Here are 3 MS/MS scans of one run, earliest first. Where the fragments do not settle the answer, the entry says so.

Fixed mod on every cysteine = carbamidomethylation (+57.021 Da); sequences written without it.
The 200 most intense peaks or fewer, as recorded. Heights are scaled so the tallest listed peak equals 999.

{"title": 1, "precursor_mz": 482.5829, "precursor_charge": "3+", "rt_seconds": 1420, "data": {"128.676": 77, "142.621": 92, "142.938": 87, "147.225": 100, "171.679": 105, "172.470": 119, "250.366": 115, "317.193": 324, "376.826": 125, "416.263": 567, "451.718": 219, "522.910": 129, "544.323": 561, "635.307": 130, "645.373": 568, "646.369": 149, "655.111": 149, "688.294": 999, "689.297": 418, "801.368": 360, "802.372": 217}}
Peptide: ARN[Deamidated]DTEITQVAAR
Confidence: 85%
Molecular formula: C58H100N20O23
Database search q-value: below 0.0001
Source protein: Enolase (eno, A0A0D8FVC8)
Position in protein: 2-14
Ion assignments: y3 317.193; y4 416.263; y5 544.323; y6 645.373; b6 688.294; b7 801.368; b8 2+ 451.718; b6 isotope 689.297; b7 isotope 802.372

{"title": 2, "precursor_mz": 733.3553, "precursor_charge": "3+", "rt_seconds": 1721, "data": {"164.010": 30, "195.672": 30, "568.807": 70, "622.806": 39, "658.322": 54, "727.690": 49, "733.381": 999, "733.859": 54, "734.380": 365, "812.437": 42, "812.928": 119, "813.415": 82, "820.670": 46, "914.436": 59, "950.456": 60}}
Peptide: QAVDCPVLAGATTN[Deamidated]DTAHSLR
Confidence: 80%
Ion assignments: y8 914.436; y12 2+ 622.806; y13 2+ 658.322; y16 2+ 812.928; y18 2+ 950.456; precursor-NH3 3+ 727.690

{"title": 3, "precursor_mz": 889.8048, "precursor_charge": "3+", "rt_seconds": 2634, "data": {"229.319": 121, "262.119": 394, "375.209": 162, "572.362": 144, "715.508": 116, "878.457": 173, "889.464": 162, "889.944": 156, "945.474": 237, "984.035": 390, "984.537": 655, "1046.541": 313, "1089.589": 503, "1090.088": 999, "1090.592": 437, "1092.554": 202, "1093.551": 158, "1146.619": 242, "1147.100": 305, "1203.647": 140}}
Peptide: FNINPNPGAILELNLTSMSITHAAK isolated at M+1
Confidence: 85%
Molecular formula: C118H192N32O36S
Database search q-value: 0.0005
Source protein: Processive diacylglycerol beta-glucosyltransferase (ugtP, A0A0D8FUT6)
Position in protein: 536-560
Ion assignments: y9 945.474; y10 1046.541; y19 2+ 984.035; y21 2+ 1089.589; y22 2+ 1146.619; b2 262.119; b3 375.209; y19 2+ isotope 984.537; y21 2+ isotope 1090.088; y21 2+ 2nd isotope 1090.592

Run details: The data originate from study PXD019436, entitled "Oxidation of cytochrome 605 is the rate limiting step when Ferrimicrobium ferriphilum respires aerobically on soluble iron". The sample comes from Ferrimicrobium acidiphilum DSM 19497. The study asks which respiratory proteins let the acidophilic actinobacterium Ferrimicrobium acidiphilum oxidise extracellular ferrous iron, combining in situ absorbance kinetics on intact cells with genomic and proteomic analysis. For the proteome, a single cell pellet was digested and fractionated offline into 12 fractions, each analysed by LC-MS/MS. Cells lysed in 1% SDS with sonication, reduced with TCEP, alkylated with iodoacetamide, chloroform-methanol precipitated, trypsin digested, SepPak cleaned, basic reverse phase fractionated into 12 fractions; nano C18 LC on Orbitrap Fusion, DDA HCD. Sample details: strain: DSM 19497; material: cells. Proteolysis: trypsin. Fragmentation: HCD; instrument: Orbitrap Fusion.